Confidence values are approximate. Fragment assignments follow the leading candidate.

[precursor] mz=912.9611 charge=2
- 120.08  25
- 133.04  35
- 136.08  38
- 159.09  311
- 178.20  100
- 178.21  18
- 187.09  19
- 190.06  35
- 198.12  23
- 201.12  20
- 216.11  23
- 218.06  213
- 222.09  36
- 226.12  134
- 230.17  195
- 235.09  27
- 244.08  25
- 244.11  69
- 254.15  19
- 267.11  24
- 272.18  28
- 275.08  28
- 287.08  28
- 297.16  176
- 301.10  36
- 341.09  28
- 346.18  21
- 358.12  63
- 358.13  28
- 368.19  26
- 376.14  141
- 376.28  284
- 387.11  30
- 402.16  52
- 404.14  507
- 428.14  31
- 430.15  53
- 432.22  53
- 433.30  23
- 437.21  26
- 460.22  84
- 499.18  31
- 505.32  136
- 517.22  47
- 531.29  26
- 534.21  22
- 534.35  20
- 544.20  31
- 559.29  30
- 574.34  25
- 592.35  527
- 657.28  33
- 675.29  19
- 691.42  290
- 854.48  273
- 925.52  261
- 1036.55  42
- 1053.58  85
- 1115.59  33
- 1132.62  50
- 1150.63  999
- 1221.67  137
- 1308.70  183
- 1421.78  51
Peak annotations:
y1+ +K[TMT6plex]	376.28
y2+ +E	505.32
y3+ +S	592.35
y4+ +V	691.42
y5+ +Y	854.48
y6+ +A	925.52
y7+ +Q	1053.58
y8+ +P	1150.63
y9+ +A	1221.67
y10+ +S	1308.70
y11+ +L	1421.78
b2+ +C[Carbamidomethyl]G	218.06
b3+ +W	404.14
b4+ +L	517.22
b6+ +SA	675.29
y3-H2O+	574.34
y7-NH3+	1036.55
y8-H2O+	1132.62
b6-H2O+	657.28
a1+	133.04
a2+	190.06
a3+	376.14
PQ-CO internal	198.12
LS internal	201.12
GW-CO internal	216.11
PQ internal	226.12
GW internal	244.11
APQ internal	297.16
APQA internal	368.19
PQAY internal	460.22
PQAYV internal	559.29
imm(Y)	136.08
imm(W)	159.09
tag ion	230.17
First choice: C[Carbamidomethyl]GWLSAPQAYVSEK[TMT6plex] - firm
Modified residues: carbamidomethylation on C1 and a TMT 6/10/11-plex tag on K14
Formula: C79[13C]4H126N19[15N]O24S
Calculated monoisotopic mass: 1823.9079 Da
Matched intensity: 85%
Neutral mass: 1823.908 Da

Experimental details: The analysed material came from Mus musculus. Sample conditions: run type: fraction series; material: liver; genotype: Hlcs floxed; time: 24 h fasted; tmt mix: eGFP-injected control and iCre-injected Hlcs liver knockout; fraction: 1. Digestion protease: trypsin. MS2 spectra: HCD, acquired on Orbitrap Fusion Lumos.